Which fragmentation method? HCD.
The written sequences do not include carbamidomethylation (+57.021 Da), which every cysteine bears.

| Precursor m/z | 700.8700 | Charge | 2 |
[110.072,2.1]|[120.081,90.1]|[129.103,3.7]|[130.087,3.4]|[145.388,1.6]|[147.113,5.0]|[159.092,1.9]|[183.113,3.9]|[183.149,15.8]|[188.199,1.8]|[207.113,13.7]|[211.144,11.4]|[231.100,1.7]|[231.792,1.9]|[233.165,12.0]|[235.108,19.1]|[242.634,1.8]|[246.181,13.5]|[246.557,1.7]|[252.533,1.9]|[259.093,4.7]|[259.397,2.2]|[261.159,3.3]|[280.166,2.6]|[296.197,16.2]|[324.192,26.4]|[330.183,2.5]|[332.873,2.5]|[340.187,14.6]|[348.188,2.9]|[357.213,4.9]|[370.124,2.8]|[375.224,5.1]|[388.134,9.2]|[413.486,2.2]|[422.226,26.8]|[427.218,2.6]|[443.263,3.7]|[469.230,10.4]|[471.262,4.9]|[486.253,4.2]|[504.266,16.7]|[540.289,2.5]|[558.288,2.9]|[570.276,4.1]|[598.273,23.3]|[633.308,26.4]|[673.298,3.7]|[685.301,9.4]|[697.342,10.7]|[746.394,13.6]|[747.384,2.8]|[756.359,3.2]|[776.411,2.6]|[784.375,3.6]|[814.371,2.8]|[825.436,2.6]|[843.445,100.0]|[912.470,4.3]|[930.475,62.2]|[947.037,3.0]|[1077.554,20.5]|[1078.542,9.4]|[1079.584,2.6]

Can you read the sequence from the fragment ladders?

Charge 2+ and m/z 700.8700 put the neutral mass of the precursor at 1399.725 Da.

Series: y; read from: C-terminus; start: water plus a proton (19.018):
y1 147.113: +128.095 = K
y2 246.181: +99.068 = V
y3 375.224: +129.043 = E
y4 504.266: +129.042 = E
y5 633.308: +129.042 = E
y6 746.394: +113.086 = L/I
y7 843.445: +97.051 = P
y8 930.475: +87.030 = S
y9 1077.554: +147.079 = F
Between the last y ion and the whole peptide (MH+): 323.18 = a gap, not read here

The b series is read from the N-terminus and starts from a proton (1.007):
b? 324.192: +323.185 = a gap, not read here
b? 471.262: +147.070 = F
b? 558.288: +87.026 = S

These steps get as far as <323.185>FSPLEEEVK, leaving the gaps open. Any L could be I.

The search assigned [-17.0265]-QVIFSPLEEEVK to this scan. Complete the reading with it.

323.185 = [-17.0265]-QVI (calculated 323.185)
The peptide's calculated mass is 1399.723 Da.

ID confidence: secure
Matched peaks:
120.081  Imm-F
129.103  y1-H2O
130.087  y1-NH3
147.113  y1
183.113  a2
183.149  int(PL-CO)
207.113  int(FS-CO)
211.144  int(PL)
233.165  int(IF-CO)
235.108  int(FS)
246.181  y2
259.093  int(EE)
261.159  int(IF)
296.197  a3
324.192  b3
340.187  int(PLE)
357.213  y3-H2O
370.124  int(EEE-H2O)
375.224  y3
388.134  int(EEE)
422.226  y7++
427.218  int(SPLE)
443.263  a4
469.230  int(PLEE)
471.262  b4
486.253  y4-H2O
504.266  y4
558.288  b5
598.273  int(PLEEE)
633.308  y5
697.342  int(PLEEEV)
746.394  y6
825.436  y7-H2O
843.445  y7
912.470  y8-H2O
930.475  y8
1077.554  y9